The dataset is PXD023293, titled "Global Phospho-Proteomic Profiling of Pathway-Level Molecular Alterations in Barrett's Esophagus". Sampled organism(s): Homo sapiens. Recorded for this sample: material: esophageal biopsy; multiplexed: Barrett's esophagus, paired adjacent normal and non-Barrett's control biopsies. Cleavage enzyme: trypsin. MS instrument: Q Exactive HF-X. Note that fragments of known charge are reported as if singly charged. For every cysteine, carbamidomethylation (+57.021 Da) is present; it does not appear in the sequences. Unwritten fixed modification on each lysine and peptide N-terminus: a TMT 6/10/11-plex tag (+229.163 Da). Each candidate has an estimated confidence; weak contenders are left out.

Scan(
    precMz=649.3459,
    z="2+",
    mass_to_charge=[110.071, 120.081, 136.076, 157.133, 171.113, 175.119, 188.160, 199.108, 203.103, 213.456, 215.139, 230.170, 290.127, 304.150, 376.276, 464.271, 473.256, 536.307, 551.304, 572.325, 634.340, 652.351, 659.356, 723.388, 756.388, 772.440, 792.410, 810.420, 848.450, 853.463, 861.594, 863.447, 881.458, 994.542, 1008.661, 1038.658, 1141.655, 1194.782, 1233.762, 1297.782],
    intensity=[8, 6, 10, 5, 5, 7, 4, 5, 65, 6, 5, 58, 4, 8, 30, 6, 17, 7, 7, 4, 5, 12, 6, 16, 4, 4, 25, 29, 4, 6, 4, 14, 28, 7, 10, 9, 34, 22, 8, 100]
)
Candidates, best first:
* SFSTASAITPS, 99%
Molecular formula: C54[13C]4H93N12[15N]O20 | Monoisotopic mass: 1296.6764 Da | Mass error: +0.6 ppm | Explained intensity: 47% | Bonds covered: 8 of 10 | Stretches of unproven order: S1-F2, P10-S11
Annotation:
* 120.08 = imm. F
* 203.10 = y2
* 230.17 = cleaved tag
* 304.15 = y3
* 464.27 = b2
* 551.30 = b3
* 634.34 = b4-H2O
* 652.35 = b4
* 723.39 = b5
* 792.41 = b6-H2O
* 810.42 = b6
* 853.46 = a7
* 863.45 = b7-H2O
* 881.46 = b7
* 994.54 = b8